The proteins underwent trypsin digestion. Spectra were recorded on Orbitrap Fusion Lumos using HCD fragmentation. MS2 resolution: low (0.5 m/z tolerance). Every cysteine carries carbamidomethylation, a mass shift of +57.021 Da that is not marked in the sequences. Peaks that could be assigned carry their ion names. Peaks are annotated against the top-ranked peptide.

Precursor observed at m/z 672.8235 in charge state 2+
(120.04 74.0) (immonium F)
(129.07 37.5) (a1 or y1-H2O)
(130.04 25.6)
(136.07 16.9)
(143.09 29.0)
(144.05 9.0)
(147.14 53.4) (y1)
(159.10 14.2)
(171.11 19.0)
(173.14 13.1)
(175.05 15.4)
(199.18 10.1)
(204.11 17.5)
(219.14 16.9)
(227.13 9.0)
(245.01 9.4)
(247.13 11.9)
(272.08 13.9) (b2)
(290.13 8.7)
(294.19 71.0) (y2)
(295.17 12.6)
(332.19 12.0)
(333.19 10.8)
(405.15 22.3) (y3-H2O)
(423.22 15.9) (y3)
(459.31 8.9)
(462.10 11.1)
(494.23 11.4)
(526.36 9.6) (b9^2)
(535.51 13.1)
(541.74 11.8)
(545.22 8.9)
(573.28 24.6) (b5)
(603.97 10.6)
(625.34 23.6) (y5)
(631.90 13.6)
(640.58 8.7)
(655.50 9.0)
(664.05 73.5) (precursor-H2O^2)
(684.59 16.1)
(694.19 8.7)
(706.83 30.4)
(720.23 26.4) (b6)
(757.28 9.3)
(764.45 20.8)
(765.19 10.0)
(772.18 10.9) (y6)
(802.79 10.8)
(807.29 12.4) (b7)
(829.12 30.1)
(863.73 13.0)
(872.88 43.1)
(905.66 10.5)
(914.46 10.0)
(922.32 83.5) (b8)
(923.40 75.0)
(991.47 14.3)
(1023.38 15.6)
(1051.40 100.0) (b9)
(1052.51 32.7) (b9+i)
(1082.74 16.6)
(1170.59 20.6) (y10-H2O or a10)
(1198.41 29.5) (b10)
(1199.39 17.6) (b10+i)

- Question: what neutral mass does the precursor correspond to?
  1343.632 Da = 2 × (m/z − 1.00728).

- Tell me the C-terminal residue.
  K, lysine.

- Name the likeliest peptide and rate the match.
  RDTSLFSDEFK (firm)

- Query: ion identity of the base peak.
  The ion at m/z 1051.40 is b9, corresponding to the first 9 residues (RDTSLFSDE), charge 1+.

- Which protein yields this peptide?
  Disintegrin and metalloproteinase domain-containing protein 10 (ADAM10, O14672, Homo sapiens), residues 77 to 87.

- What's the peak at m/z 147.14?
  m/z 147.14 represents y1, namely the last residue (K), charge 1+.